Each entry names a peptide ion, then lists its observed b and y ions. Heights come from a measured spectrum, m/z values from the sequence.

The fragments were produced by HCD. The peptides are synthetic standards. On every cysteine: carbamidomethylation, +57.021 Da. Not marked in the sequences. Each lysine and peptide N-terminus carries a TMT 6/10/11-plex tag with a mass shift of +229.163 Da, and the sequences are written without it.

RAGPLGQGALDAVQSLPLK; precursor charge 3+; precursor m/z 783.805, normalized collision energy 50
[257.669,20] [b3(2+)] [293.710,20] [y3(2+)] [306.195,60] [b4(2+)]
[362.737,30] [b5(2+)] [376.276,999] [y1] [386.271,150] [b1]
[391.248,110] [b6(2+)] [455.277,320] [b7(2+)] [457.308,40] [b2]
[483.788,519] [b8(2+)] [489.360,360] [y2] [514.330,50] [b3]
[519.306,370] [b9(2+)] [575.848,110] [b10(2+)] [586.413,779] [y3]
[611.383,30] [b4] [633.362,909] [b11(2+)] [668.880,50] [b12(2+)]
[699.497,50] [y4] [718.415,20] [b13(2+)] [724.467,60] [b5]
[781.488,170] [b6] [786.529,40] [y5] [909.547,60] [b7]
[966.568,120] [b8] [1037.605,110] [b9] [1150.689,30] [b10]
[1265.716,360] [b11] [1336.753,30] [b12]

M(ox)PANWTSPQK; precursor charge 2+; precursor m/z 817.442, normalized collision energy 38
[376.276,375] [y1] [377.206,375] [b1] [504.334,62] [y2]
[545.295,31] [b3] [601.387,999] [y3] [629.343,47] [y9(2+)]
[659.338,31] [b4] [688.419,468] [y4] [789.467,297] [y5]
[845.418,16] [b5] [975.546,109] [y6] [1033.497,16] [b7]
[1089.589,62] [y7] [1160.626,16] [y8] [1257.679,203] [y9]

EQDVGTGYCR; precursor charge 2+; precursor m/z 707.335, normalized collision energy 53
[175.119,639] [y1] [335.150,140] [y2] [359.213,559] [b1]
[487.271,250] [b2] [498.213,40] [y3] [555.234,70] [y4]
[602.298,999] [b3] [656.282,20] [y5] [701.367,100] [b4]
[713.304,50] [y6] [758.388,130] [b5] [812.372,120] [y7]
[859.436,20] [b6] [916.457,20] [b7]

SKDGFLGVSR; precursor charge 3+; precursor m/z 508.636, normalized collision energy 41
[175.119,759] [y1] [262.151,100] [y2] [317.202,90] [b1]
[337.734,40] [b2(2+)] [361.219,30] [y3] [395.247,749] [b3(2+)]
[418.241,260] [y4] [423.758,280] [b4(2+)] [497.292,699] [b5(2+)]
[531.325,160] [y5] [553.834,290] [b6(2+)] [582.345,889] [b7(2+)]
[604.353,50] [y9(2+)] [631.879,100] [b8(2+)] [675.395,240] [b9(2+)]
[678.393,50] [y6] [735.415,999] [y7] [850.442,130] [y8]
[993.577,30] [b5] [1163.682,40] [b7]

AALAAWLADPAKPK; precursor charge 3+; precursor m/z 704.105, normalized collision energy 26
[473.328,50] [y2] [485.328,20] [b3] [499.842,999] [y5(2+)]
[556.366,20] [b4] [557.355,20] [y6(2+)] [592.874,20] [y7(2+)]
[627.403,40] [b5] [649.416,10] [y8(2+)] [742.456,10] [y9(2+)]
[777.974,10] [y10(2+)] [813.482,30] [b6] [819.493,40] [b12(2+)]
[998.676,10] [y5] [1112.630,140] [b9]

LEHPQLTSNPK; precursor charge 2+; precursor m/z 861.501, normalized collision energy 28
[343.254,170] [b1] [376.276,90] [y1] [472.297,529] [b2]
[473.328,699] [y2] [557.327,60] [y8(2+)] [587.371,150] [y3]
[609.356,999] [b3] [625.856,180] [y9(2+)] [674.403,140] [y4]
[775.451,190] [y5] [834.467,70] [b5] [888.535,130] [y6]
[947.551,100] [b6] [1016.594,70] [y7] [1113.646,919] [y8]
[1249.674,230] [b9] [1250.705,300] [y9] [1379.748,110] [y10]

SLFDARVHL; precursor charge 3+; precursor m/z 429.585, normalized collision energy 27
[132.102,110] [y1] [269.161,40] [y2] [298.187,999] [y5(2+)]
[317.202,50] [b1] [355.701,10] [y6(2+)] [368.229,20] [y3]
[429.235,50] [y7(2+)] [460.264,200] [b6(2+)] [509.798,250] [b7(2+)]
[524.330,10] [y4] [577.355,50] [b3] [578.327,579] [b8(2+)]
[595.367,40] [y5] [692.382,629] [b4] [710.394,70] [y6]
[857.463,10] [y7]